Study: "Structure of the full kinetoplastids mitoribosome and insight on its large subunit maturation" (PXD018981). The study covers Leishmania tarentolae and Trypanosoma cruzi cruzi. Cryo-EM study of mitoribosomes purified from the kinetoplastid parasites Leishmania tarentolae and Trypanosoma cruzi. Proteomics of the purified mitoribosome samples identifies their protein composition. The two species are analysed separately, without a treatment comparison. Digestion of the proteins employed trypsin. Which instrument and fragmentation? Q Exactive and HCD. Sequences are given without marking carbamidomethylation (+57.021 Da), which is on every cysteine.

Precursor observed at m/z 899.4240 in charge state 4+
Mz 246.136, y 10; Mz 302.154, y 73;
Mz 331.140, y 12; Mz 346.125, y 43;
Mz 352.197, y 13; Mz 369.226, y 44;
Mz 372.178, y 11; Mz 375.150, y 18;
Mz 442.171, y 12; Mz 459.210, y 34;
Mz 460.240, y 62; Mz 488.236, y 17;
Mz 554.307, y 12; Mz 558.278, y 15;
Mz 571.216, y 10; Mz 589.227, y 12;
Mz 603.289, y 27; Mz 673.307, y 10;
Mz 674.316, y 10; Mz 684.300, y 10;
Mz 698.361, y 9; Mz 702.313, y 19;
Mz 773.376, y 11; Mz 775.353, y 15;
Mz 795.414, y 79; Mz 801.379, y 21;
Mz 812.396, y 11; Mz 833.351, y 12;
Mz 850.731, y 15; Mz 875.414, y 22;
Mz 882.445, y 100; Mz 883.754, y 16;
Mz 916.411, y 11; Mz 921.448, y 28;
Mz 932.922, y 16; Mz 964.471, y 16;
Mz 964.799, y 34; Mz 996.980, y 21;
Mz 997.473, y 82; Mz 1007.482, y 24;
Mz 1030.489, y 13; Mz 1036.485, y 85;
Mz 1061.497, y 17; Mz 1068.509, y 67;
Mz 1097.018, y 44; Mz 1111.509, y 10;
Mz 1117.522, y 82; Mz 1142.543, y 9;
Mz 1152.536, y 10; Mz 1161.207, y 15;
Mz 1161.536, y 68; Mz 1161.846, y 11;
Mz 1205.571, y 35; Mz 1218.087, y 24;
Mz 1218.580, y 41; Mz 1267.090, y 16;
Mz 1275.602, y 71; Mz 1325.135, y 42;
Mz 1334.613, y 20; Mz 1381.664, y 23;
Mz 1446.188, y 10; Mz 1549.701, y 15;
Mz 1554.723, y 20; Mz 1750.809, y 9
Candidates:
- IMGWSEELVDLEAEKDSLSQEHADSPGSGGAPPR, confident
PTMs: none
Explained intensity: 87%
Bond coverage: 26 of 33
Organism: Leishmania tarentolae
Residues the ladder does not order: S17-L18, S19-Q20, G27-S28, G29-A31, P32-R34
Assigned peaks: b3 (302.154), GWS internal (331.140), SEE internal (346.125), y3-17 (352.197), y3 (369.226), EEL internal (372.178), MGW internal (375.150), SEEL internal (459.210), a4 (460.240), b4 (488.236), y6 (554.307), y13^2+ (603.289), y8 (698.361), y16^2+ (775.353), y9 (795.414), y24^3+ (812.396), b7 (833.351), y25^3+ (850.731), y18^2+ (875.414), y10 (882.445), y26^3+ (883.754), y27^3+ (921.448), y19^2+ (932.922), y28^3+ (964.471), y28^3+ M+1 (964.799), y20^2+ (996.980), y11 (997.473), y29^3+ (1007.482), y30^3+ (1036.485), y21^2+ (1061.497), y12 (1068.509), y22^2+ (1097.018), y32^3+ (1117.522), y23-18^2+ (1152.536), y33^3+ (1161.207), y23^2+ (1161.536), y13 (1205.571), y24^2+ (1218.087), y24^2+ M+1 (1218.580), y25-17^2+ (1267.090), y25^2+ (1275.602), y26^2+ (1325.135), y14 (1334.613), y27^2+ (1381.664), y28^2+ (1446.188), y16 (1549.701)